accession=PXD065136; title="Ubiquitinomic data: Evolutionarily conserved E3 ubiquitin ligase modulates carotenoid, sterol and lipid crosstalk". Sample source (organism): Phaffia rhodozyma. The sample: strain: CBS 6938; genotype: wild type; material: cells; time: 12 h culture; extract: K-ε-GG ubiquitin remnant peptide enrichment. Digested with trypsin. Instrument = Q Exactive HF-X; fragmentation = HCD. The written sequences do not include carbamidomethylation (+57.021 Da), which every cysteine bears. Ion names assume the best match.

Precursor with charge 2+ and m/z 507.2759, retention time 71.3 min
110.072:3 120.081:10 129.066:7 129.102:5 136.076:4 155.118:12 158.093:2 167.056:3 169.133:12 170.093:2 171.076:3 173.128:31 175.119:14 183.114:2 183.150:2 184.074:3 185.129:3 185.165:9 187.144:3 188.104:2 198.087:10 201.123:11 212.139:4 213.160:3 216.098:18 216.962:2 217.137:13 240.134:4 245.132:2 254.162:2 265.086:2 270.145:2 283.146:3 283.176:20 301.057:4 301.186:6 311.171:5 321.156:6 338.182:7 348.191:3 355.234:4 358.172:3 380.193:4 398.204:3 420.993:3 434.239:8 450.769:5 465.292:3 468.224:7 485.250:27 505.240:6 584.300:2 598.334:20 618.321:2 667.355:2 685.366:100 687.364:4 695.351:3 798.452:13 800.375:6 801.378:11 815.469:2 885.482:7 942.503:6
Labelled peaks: 175.119 [y1 +R]; 338.182 [y2 +Y]; 485.250 [y3 +F]; 598.334 [y4 +I]; 685.366 [y5 +S]; 798.452 [y6 +I]; 885.482 [y7 +S]; 942.503 [y8 +G]; 129.066 [b2 +AG]; 216.098 [b3 +S]; 158.093 [y1-NH3]; 321.156 [y2-NH3]; 468.224 [y3-NH3]; 667.355 [y5-H2O]; 434.239 [y7-H2O 2+]; 198.087 [b3-H2O]; 311.171 [b4-H2O]; 398.204 [b5-H2O]; 188.104 [a3]; 173.128 [internal SI-CO]; 183.114 [internal SI-H2O]; 201.123 [internal SI]; 348.191 [internal SIF]; 120.081 [imm F]; 136.076 [imm Y]
Peptide matches:
1) AGSISIFYR (prob. 0.99)
Mods: none
Elemental formula: C47H72N12O13
Precursor mass error: +3.0 ppm
Matched intensity: 64%
From protein: Multifunctional fusion protein (A0A0F7STK2)
Species: Phaffia rhodozyma
Order not shown by the fragments: none